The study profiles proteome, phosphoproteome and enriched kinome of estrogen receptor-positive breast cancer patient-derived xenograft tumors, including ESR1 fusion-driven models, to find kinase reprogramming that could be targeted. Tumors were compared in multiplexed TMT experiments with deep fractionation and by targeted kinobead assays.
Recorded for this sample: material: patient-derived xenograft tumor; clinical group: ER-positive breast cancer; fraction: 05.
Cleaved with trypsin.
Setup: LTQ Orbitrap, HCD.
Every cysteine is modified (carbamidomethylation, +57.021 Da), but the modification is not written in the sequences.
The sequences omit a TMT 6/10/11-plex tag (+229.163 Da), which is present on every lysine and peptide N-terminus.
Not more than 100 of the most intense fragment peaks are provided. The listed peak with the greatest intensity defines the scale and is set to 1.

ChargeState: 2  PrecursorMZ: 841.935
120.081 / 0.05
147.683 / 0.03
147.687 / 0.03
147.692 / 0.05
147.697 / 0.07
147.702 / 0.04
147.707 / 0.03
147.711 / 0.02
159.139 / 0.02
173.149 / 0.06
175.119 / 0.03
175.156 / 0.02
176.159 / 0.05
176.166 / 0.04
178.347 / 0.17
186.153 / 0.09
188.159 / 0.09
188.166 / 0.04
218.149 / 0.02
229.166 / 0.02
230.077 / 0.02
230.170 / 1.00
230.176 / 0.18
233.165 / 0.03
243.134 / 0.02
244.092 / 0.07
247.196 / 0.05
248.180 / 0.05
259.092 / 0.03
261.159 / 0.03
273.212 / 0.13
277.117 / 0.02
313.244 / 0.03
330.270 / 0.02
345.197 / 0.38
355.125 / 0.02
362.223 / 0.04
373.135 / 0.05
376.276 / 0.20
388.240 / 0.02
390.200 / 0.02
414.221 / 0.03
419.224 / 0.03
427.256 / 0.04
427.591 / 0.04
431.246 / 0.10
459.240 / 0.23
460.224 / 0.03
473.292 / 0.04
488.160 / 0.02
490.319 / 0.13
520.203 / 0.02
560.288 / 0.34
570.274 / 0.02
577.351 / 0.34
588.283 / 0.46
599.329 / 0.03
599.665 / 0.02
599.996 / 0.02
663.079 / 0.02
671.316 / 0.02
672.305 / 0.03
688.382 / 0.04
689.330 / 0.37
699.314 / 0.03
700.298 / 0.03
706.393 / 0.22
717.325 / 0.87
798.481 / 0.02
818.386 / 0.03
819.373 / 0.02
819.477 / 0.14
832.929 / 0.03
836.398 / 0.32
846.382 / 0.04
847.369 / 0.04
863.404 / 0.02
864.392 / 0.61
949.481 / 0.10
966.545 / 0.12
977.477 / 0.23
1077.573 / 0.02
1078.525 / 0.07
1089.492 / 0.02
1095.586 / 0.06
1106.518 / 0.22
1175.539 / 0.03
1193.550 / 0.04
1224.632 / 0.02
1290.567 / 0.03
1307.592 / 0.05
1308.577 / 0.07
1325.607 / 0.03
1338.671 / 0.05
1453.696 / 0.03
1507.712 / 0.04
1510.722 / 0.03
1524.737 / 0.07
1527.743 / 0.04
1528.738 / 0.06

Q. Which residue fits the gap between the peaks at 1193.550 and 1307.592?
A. Observed 114.042, residue mass 114.043, matched to asparagine (N).

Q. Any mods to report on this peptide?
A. No modifications to list.

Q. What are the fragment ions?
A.
376.276 → y1 +K
490.319 → y2 +N
577.351 → y3 +S
706.393 → y4 +E
819.477 → y5 +L
966.545 → y6 +F
1095.586 → y7 +E
1224.632 → y8 +E
1338.671 → y9 +N
345.197 → b1 +D
459.240 → b2 +N
588.283 → b3 +E
717.325 → b4 +E
864.392 → b5 +F
977.477 → b6 +L
1106.518 → b7 +E
1193.550 → b8 +S
1307.592 → b9 +N
473.292 → y2-17
688.382 → y4-18
1077.573 → y7-18
570.274 → b3-18
699.314 → b4-18
700.298 → b4-17
846.382 → b5-18
847.369 → b5-17
1089.492 → b7-17
1175.539 → b8-18
1290.567 → b9-17
431.246 → a2
560.288 → a3
689.330 → a4
836.398 → a5
949.481 → a6
1078.525 → a7
832.929 → parent-18^2
233.165 → int(FL-28)
243.134 → int(LE)
244.092 → int(NE)
259.092 → int(EE)
261.159 → int(FL)
277.117 → int(EF)
355.125 → int(NEE-18)
373.135 → int(NEE)
390.200 → int(EFL)
520.203 → int(NEEF)
120.081 → F immonium
230.170 → tag ion

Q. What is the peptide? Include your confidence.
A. DNEEFLESNK (99%)

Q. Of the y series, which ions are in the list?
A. y1, y2, y3, y4, y5, y6, y7, y8 and y9.

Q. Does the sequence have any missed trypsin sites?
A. It has none.